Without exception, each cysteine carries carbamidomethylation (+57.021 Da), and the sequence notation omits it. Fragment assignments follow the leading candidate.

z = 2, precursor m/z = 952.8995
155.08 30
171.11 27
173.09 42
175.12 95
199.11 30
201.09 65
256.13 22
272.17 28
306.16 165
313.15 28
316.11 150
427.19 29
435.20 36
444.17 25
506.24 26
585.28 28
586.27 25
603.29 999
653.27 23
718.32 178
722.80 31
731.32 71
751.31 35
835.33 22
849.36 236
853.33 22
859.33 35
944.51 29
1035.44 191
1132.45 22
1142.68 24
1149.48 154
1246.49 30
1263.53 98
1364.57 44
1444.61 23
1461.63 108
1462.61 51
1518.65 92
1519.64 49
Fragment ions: y1 +R = 175.12 | y2 +M = 306.16 | y3 +E = 435.20 | y4 +A = 506.24 | y5 +P = 603.29 | y6 +D = 718.32 | y7 +M = 849.36 | y8 +W = 1035.44 | y9 +N = 1149.48 | y10 +N = 1263.53 | y11 +T = 1364.57 | y12 +P = 1461.63 | y12++ = 731.32 | y13 +G = 1518.65 | b2 +AE = 201.09 | b3 +D = 316.11 | b5 +AG = 444.17 | y5-H2O = 585.28 | y5-NH3 = 586.27 | y9-NH3 = 1132.45 | y10-NH3 = 1246.49 | y12-NH3 = 1444.61 | y12-NH3++ = 722.80 | y13-NH3++ = 751.31 | b9-NH3 = 853.33 | a2 = 173.09 | internal-GP = 155.08 | internal-PT-CO = 171.11 | internal-PT = 199.11 | internal-GPT = 256.13 | internal-PTN = 313.15 | internal-PTNN = 427.19
Best hit: AEDAGPTNNWMDPAEMR
Assignment confidence: confident, 99%
Modified residues: none; Elemental formula: C78H117N23O29S2; Calculated monoisotopic mass: 1903.7829 Da; Mass error: +0.8 ppm; Source protein: Phosphoenolpyruvate carboxykinase [GTP] (pckG, Q0RCJ7); Position in protein: 94-110; Species: Frankia alni; Residues whose order the peaks leave open: A1-E2

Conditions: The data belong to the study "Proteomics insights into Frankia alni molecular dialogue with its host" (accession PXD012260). Taxonomy: Frankia alni ACN14a. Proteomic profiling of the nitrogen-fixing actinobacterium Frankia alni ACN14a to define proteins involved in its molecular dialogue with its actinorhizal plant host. Sample conditions: strain: ACN14a. enzyme=trypsin. The measurements were made on Q Exactive.